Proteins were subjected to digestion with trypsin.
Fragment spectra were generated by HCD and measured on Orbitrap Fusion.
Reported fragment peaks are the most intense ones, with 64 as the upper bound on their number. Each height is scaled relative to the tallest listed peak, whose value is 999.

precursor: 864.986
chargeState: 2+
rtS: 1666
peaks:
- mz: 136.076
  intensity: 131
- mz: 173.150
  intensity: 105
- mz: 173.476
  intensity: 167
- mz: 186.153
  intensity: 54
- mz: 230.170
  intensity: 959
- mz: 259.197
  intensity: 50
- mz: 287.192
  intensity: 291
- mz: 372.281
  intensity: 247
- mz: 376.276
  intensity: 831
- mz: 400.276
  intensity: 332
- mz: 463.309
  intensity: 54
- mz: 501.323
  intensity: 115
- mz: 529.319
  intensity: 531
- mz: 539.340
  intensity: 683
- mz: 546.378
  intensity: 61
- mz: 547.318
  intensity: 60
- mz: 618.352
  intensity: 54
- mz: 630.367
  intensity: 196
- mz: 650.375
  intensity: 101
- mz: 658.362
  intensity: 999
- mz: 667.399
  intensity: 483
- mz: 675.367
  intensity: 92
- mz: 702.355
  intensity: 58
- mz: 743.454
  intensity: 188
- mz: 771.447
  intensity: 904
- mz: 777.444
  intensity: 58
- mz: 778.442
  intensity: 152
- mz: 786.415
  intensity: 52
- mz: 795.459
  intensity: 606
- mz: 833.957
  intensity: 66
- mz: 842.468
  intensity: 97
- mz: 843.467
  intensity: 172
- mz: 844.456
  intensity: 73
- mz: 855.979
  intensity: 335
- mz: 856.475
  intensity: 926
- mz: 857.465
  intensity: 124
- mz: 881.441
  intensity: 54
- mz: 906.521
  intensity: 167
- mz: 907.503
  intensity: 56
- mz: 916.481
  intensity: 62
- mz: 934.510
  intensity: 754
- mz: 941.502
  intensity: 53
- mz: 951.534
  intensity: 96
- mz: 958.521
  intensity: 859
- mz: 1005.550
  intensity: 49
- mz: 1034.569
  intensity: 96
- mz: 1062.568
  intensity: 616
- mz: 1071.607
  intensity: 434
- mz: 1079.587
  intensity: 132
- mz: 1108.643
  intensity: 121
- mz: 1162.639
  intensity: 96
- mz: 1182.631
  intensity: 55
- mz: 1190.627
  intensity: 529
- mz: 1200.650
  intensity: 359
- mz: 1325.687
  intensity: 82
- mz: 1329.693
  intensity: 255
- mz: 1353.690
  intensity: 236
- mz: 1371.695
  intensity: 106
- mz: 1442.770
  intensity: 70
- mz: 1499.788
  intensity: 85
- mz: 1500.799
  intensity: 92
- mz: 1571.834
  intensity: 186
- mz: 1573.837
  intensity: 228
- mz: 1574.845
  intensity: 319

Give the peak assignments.
136.076 imm. Y, 230.170 whole tag, 259.197 a1, 287.192 b1, 372.281 a2, 376.276 y1, 400.276 b2, 501.323 a3, 529.319 b3, 539.340 y2, 630.367 a4, 650.375 y3-17, 658.362 b4, 667.399 y3, 743.454 a5, 771.447 b5, 777.444 y4-18, 795.459 y4, 855.979 parent-18^2+, 856.475 parent-17^2+, 906.521 a6, 934.510 b6, 941.502 y5-17, 958.521 y5, 1034.569 a7, 1062.568 b7, 1071.607 y6, 1162.639 a8, 1182.631 y7-18, 1190.627 b8, 1200.650 y7, 1325.687 a9, 1329.693 y8, 1353.690 b9, 1442.770 y9

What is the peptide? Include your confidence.
(tmt)-GLEELYQQYK(tmt)
Estimated probability: 99%

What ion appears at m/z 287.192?
m/z 287.192 corresponds to b1, i.e. the first residue (G), charge 1+.

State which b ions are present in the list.
b1, b2, b3, b4, b5, b6, b7, b8 and b9.